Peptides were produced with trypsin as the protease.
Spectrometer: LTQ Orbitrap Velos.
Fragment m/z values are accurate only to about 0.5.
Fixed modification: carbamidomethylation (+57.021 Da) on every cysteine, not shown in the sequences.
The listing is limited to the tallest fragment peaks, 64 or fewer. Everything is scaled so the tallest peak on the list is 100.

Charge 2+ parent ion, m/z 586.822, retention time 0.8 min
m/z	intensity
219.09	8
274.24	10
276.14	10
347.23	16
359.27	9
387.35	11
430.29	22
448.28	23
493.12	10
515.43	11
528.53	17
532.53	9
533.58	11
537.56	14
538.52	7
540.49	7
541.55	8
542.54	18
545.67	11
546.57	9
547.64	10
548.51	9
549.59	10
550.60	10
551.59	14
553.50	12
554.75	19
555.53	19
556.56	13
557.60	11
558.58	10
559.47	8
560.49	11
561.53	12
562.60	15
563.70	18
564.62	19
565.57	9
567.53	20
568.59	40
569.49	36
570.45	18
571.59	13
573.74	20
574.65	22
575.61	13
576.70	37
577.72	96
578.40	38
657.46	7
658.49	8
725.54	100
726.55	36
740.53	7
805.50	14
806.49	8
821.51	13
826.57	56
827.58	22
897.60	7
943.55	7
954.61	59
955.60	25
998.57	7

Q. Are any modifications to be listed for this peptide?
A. Yes. Modification(s): oxidation on M2.

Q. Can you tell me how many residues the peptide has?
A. 11 amino acid residues.

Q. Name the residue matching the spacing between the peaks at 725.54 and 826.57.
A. The residue matching the gap of 101.03 is threonine (T), residue mass 101.05.

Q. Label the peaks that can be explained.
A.
| m/z | ion |
|---|---|
| 274.24 | y2 +VR |
| 387.35 | y3 +I |
| 515.43 | y4 +Q |
| 725.54 | y6 +PL |
| 826.57 | y7 +T |
| 897.60 | y8 +A |
| 954.61 | y9 +G |
| 551.59 | y10++ +M(ox) |
| 219.09 | b2 +AM(ox) |
| 276.14 | b3 +G |
| 347.23 | b4 +A |
| 448.28 | b5 +T |
| 658.49 | b7 +PL |
| 998.57 | b10 +QIV |
| 430.29 | b5-H2O |
| 577.72 | prec-H2O++ |
| 726.55 | y6 isotope |
| 827.58 | y7 isotope |
| 955.60 | y9 isotope |

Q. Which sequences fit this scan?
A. AM(ox)GATPLQIVR
Assignment confidence: 99%
Close rivals: n/a